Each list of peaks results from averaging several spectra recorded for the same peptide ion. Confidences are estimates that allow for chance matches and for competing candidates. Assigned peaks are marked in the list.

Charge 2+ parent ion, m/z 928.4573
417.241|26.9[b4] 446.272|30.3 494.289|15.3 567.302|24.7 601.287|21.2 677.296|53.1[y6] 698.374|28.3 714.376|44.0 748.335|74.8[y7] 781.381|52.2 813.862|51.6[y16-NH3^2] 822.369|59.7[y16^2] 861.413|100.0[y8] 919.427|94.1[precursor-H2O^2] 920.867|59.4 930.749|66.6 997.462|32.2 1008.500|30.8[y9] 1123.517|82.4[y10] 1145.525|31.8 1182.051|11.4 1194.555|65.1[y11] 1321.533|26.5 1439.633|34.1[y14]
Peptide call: VLGFGSTADFLADTEANK
ID confidence: very likely
Mods: none
Bonds covered: 8 of 17
Residues whose order the peaks leave open: V1-L2, G3-F4, G5-T7, D13-K18

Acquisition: Species of origin: Zea mays. Ion dissociation was performed by CID.